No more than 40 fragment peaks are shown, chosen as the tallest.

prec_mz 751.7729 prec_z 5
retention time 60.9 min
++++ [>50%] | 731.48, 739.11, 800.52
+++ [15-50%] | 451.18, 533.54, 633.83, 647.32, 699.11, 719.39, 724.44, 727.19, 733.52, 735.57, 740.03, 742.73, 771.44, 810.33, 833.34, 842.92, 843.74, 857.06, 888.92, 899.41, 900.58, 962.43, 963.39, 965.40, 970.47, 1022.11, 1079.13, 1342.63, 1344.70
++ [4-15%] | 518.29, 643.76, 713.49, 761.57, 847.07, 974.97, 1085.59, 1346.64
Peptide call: [+304.2071]-AK[+304.2071]EEMSLSDLNSQDRVDHEEWEM[+15.9949]VPR, 0.99
Chemical formula: C146[13C]14H254N40[15N]4O55S2
Calculated monoisotopic mass: 3753.8224 Da
Annotation: [(518.29, "y4"), (643.76, "y15+++"), (647.32, "y5"), (719.39, "y17+++"), (742.73, "b8++"), (800.52, "b9++"), (833.34, "y6"), (857.06, "b10++"), (888.92, "b18+++"), (962.43, "y7"), (963.39, "y7 M+1"), (965.40, "y15++"), (974.97, "b20+++")]

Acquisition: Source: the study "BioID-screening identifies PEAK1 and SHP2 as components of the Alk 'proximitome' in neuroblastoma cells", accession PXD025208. The sample derives from Homo sapiens. Recorded for this sample: strain: neuroblastoma cell line expressing inducible ALK-BirA*; material: cells; extract: streptavidin pull-down of biotinylated proteins. Peptides were produced with trypsin as the protease. Instrument: Orbitrap Fusion Lumos, CID. The fragment scans are low resolution (about ±0.5 m/z).